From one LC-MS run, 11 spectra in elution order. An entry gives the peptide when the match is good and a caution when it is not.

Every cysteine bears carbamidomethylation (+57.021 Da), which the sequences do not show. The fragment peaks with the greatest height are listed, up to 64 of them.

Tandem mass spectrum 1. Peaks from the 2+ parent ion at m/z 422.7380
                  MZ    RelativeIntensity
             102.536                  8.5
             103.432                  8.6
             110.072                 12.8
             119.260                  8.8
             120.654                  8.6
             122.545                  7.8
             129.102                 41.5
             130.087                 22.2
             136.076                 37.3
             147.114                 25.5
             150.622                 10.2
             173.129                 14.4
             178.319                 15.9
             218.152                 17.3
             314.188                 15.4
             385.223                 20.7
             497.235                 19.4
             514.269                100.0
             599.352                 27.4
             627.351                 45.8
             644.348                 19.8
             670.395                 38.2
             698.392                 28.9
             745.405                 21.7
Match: not identified

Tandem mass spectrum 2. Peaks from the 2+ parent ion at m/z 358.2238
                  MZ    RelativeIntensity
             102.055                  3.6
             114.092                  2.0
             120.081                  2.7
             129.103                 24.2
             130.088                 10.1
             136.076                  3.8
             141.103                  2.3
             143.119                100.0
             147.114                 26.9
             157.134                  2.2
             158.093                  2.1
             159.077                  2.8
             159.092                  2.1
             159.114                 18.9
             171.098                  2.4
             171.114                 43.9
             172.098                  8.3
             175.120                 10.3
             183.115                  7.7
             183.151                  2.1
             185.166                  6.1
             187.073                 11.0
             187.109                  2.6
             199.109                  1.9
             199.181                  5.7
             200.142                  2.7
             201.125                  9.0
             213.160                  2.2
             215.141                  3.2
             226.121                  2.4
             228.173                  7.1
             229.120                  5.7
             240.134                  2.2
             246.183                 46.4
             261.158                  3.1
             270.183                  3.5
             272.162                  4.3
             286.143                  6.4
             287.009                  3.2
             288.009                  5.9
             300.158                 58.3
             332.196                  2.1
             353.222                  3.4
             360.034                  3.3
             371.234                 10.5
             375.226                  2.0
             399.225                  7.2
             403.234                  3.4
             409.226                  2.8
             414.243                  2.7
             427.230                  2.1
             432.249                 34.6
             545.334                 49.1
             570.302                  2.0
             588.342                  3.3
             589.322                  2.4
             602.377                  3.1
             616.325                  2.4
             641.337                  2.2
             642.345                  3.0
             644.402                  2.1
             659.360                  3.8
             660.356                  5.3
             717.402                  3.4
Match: AVLGEVK
Confidence: 95%
Chemical formula: C32H58N8O10
Annotated peaks: {"147.114": "y1", "246.183": "y2", "375.226": "y3", "432.249": "y4", "545.334": "y5", "644.402": "y6", "171.114": "b2", "129.103": "y1-H2O", "130.088": "y1-NH3", "228.173": "y2-H2O", "143.119": "a2", "159.077": "int GE-CO", "185.166": "int VL-CO", "187.073": "int GE", "201.125": "int EV-CO", "213.160": "int VL", "229.120": "int EV", "270.183": "int VLG", "286.143": "int GEV", "300.158": "int LGE", "399.225": "int VLGE", "102.055": "imm(E)"}

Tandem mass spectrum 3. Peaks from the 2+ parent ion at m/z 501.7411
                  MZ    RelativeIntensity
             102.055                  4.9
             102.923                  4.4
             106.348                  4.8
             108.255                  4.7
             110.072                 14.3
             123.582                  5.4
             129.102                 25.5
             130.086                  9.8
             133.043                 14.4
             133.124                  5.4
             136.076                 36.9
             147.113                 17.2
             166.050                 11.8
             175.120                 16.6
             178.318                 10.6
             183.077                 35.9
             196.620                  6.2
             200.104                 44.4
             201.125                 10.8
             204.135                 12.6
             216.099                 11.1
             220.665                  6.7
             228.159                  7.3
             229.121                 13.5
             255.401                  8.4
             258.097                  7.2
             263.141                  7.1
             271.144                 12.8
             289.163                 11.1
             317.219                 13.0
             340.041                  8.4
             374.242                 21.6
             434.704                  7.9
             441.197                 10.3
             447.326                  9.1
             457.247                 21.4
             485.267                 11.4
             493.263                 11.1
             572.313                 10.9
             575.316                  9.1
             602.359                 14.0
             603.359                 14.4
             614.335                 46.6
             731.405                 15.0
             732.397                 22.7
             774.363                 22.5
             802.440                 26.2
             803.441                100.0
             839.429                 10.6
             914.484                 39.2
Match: none found

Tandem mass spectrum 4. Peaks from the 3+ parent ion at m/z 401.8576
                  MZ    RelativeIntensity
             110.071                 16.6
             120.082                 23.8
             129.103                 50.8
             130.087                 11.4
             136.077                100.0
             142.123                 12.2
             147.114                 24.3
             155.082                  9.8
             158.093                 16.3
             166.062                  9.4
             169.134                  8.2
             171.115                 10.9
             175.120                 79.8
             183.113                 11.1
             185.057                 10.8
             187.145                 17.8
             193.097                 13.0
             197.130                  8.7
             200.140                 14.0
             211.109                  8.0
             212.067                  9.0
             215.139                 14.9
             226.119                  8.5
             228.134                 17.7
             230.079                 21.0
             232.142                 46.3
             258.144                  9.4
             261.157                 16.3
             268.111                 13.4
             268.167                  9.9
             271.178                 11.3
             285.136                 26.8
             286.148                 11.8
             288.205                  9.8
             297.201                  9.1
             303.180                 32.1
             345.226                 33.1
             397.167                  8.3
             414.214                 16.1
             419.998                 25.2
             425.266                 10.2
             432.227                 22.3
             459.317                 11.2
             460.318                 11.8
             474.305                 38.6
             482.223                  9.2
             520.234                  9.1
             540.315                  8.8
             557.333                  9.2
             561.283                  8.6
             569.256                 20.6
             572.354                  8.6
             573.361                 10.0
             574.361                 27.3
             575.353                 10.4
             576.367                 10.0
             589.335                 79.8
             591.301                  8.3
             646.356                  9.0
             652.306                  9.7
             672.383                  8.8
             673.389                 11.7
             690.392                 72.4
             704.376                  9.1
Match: KEDVYSCFR
Confidence: 40%
Competing matches: something else 60%
Annotated peaks: {"175.120": "y1", "482.223": "y3", "569.256": "y4", "258.144": "b2", "158.093": "y1-NH3", "120.082": "imm(F)", "136.077": "imm(Y)"}

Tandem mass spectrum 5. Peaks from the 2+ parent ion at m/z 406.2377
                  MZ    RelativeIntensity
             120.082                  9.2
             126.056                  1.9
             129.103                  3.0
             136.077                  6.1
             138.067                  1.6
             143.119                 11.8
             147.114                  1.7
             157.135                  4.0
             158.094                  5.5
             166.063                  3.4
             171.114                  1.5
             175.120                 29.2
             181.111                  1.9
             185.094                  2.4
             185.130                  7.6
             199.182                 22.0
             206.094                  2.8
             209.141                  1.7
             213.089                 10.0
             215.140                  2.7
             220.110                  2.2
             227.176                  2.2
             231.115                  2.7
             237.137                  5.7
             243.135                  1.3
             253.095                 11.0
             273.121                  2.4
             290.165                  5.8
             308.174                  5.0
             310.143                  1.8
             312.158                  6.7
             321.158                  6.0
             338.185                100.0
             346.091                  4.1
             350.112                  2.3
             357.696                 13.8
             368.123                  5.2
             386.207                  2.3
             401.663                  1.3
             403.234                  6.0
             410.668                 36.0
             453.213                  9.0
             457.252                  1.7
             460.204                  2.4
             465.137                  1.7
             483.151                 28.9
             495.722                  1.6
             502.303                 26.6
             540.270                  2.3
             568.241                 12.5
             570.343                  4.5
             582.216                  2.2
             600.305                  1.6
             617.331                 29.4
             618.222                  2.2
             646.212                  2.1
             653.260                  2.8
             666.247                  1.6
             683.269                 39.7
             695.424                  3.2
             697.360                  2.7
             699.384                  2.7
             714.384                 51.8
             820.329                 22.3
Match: not identified

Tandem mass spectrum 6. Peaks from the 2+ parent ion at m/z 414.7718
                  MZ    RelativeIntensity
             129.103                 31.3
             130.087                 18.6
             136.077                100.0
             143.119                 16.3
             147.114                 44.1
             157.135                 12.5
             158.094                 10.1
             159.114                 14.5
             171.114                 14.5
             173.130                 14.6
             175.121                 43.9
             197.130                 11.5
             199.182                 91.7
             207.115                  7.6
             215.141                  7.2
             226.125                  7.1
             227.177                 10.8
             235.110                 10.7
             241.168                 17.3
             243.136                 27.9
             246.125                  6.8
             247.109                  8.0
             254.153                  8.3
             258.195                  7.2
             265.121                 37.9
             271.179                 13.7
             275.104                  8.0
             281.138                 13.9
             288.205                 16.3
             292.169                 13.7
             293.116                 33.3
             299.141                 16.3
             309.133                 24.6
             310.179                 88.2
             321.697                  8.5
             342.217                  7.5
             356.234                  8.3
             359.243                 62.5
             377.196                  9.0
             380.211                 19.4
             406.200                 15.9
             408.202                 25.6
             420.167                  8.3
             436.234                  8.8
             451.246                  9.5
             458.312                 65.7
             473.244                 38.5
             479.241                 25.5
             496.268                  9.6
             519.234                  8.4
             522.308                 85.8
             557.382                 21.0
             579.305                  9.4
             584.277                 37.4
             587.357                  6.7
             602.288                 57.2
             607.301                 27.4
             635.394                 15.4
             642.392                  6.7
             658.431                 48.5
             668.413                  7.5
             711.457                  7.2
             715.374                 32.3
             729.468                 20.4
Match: GLSVLLAR
Confidence: 30%
Competing matches: GLLVSALR 10%; something else 60%
Another sequence also explains some of the peaks.
Annotated peaks, taking the likeliest candidate: {"175.121": "y1", "359.243": "y3", "658.431": "y6", "171.114": "b2", "158.094": "y1-NH3", "342.217": "y3-NH3", "143.119": "a2"}

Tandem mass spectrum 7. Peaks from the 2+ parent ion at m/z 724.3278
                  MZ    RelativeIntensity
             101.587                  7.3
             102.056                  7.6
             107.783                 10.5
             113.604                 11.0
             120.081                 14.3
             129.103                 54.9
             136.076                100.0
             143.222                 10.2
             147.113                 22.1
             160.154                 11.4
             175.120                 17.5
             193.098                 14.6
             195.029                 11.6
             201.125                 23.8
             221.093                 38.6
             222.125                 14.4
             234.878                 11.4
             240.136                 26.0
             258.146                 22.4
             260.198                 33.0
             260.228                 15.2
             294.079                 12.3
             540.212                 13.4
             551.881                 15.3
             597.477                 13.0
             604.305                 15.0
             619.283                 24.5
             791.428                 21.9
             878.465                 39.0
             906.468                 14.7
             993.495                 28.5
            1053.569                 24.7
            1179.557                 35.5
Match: no peptide assigned

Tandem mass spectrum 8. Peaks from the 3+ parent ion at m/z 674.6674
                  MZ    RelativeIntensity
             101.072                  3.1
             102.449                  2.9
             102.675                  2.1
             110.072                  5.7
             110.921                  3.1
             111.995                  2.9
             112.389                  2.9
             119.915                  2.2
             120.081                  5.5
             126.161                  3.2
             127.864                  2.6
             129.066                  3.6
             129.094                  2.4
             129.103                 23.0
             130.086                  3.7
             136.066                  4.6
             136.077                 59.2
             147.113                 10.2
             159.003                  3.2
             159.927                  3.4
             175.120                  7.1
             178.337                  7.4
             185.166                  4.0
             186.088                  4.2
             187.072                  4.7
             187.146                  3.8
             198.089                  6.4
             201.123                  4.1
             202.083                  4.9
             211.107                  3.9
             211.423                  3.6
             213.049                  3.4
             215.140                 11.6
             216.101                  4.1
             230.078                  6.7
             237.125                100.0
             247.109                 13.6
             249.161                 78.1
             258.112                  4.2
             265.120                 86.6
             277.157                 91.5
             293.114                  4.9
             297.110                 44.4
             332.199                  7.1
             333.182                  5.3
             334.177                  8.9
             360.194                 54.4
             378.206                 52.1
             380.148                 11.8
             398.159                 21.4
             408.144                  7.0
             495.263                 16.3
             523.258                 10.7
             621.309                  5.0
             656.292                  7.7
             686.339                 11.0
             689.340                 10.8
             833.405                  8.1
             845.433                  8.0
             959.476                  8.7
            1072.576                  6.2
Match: unknown

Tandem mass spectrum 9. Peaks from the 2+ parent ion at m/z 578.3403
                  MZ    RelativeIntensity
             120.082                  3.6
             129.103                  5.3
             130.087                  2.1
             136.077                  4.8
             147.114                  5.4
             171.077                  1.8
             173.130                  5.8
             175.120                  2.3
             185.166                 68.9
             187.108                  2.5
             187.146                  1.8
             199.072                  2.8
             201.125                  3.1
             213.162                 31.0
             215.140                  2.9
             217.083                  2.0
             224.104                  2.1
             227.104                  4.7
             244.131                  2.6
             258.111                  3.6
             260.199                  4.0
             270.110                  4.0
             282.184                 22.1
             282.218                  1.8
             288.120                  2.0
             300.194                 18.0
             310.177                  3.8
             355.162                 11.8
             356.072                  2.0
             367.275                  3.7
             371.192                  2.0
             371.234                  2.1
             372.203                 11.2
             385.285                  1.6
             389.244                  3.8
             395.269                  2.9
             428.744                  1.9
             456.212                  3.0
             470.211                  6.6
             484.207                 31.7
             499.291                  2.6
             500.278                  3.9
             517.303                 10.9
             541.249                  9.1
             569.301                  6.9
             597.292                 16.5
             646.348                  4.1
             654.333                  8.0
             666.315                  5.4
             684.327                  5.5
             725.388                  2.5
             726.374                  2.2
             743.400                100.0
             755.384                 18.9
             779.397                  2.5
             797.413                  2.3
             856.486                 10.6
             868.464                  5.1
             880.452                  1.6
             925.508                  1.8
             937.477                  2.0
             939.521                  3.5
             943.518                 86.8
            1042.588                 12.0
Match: LVSELPQEIK
Confidence: 70%
Competing matches: something else 30%
Annotated peaks: {"147.114": "y1", "260.199": "y2", "389.244": "y3", "517.303": "y4", "856.486": "y7", "428.744": "y7^2", "943.518": "y8", "1042.588": "y9", "213.162": "b2", "300.194": "b3", "129.103": "y1-H2O", "130.087": "y1-NH3", "371.234": "y3-H2O", "499.291": "y4-H2O", "500.278": "y4-NH3", "925.508": "y8-H2O", "282.184": "b3-H2O", "185.166": "a2", "187.108": "int VS", "258.111": "int QE", "355.162": "int PQE"}
Further peaks fit a co-eluting peptide: ESALTLACYK [z=2] - b2 217.083, b3 288.120, y2 310.177, y3 470.211, y4 541.249, y5 654.333, y6 755.384, y7 868.464

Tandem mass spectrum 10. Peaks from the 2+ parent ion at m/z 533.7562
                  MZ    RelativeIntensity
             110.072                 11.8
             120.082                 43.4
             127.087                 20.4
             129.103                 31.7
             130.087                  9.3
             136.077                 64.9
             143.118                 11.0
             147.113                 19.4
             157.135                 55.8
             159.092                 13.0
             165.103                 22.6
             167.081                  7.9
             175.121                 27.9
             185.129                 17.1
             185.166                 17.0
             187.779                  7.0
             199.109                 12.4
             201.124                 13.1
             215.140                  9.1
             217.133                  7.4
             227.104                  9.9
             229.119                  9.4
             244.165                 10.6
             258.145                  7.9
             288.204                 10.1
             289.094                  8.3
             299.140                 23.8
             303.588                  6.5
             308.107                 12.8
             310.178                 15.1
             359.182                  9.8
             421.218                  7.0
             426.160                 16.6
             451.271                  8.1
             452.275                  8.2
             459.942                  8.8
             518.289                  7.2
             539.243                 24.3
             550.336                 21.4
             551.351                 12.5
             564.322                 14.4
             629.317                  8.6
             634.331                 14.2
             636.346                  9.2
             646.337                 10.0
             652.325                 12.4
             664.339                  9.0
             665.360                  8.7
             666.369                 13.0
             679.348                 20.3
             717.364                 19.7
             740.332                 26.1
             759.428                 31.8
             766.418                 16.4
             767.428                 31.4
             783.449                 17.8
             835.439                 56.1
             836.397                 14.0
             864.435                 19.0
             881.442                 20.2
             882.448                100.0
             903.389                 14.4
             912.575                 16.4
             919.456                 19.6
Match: ACGVDFEIR
Confidence: 90%
Chemical formula: C45H71N13O15S
Annotated peaks: {"175.121": "y1", "288.204": "y2", "564.322": "y4", "679.348": "y5", "835.439": "y7", "289.094": "b3", "120.082": "imm(F)"}

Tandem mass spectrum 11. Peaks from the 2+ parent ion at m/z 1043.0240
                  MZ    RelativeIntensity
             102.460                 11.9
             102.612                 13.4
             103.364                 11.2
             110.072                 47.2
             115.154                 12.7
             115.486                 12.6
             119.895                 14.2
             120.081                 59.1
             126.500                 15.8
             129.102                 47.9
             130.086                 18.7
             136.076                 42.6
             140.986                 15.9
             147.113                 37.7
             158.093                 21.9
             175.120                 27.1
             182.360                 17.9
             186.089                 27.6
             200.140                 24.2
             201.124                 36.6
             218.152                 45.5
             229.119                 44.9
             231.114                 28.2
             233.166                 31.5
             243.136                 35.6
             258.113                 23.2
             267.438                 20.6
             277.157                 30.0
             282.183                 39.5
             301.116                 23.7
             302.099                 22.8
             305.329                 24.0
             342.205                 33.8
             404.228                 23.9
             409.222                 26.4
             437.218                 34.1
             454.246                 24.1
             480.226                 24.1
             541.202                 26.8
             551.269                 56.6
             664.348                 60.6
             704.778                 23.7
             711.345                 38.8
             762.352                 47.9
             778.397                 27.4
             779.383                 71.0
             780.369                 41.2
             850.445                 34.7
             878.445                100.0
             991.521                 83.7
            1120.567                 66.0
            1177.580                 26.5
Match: unidentified

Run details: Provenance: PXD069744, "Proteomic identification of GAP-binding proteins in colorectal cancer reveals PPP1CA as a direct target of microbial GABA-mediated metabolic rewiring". The material is from Homo sapiens. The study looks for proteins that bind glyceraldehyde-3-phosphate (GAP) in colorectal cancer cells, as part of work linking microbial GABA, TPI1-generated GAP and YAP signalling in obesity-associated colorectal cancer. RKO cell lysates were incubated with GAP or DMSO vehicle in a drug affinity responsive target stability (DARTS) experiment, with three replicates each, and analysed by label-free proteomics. Recorded for this sample: strain: RKO; material: cell lysate; health: colorectal cancer; treatment: glyceraldehyde 3-phosphate. Digestion of the proteins employed trypsin. Instrument: Orbitrap Fusion Lumos; fragmentation: HCD.